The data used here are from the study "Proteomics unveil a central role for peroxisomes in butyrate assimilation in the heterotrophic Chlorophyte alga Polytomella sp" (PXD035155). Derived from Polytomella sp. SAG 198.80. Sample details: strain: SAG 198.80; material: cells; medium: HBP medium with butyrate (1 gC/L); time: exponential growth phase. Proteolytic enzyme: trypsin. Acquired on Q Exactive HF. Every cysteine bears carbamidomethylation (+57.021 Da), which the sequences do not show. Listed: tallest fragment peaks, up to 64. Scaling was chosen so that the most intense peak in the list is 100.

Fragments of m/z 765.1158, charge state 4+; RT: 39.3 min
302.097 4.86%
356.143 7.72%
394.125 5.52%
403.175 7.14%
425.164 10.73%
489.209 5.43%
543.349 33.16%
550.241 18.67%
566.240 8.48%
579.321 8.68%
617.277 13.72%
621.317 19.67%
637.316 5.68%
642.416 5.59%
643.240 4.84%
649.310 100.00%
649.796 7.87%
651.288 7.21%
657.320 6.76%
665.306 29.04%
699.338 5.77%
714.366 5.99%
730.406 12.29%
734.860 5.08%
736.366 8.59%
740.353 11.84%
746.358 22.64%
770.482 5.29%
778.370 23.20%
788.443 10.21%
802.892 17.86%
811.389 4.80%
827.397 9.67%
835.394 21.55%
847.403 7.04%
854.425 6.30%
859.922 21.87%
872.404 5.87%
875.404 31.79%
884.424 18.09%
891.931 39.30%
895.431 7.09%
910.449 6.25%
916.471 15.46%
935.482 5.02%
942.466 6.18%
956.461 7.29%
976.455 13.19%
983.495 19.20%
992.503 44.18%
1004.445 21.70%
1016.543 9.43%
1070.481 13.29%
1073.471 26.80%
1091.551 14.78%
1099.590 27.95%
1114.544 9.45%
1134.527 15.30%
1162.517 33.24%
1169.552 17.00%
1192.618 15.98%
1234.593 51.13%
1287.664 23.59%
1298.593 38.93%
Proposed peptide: RMDFVPEESALNLSAVEVDKDTM[+15.9949]AM[+15.9949]VK
Match probability: 0.99
Alternative assignments: -
Chemical formula: C129H213N33O46S3
Calculated monoisotopic mass: 3056.4505 Da
Precursor mass error: -5.3 ppm
Cleavages seen: 14 of 26
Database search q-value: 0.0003
Source protein: 40S ribosomal protein S17 (PPAR00522_LOCUS21847, A0A7S0VP61)
Protein positions: 81-107
Measured neutral mass: 3056.434 Da
Order not shown by the fragments: R1-D3, S9-A10, N12-L13, D19-K27
Assignments: 356.14 int. PEE, 403.18 b3, 550.24 b4, 621.32 a5, 649.31 b5, 649.80 y11^2, 699.34 y12^2, 734.86 y13^2, 746.36 b6, 778.37 y14^2, 875.40 b7, 891.93 y16^2, 976.46 a8, 1004.45 b8, 1070.48 y9, 1073.47 b9-18, 1134.53 a10, 1162.52 b10, 1169.55 y10, 1234.59 y11-64, 1298.59 y11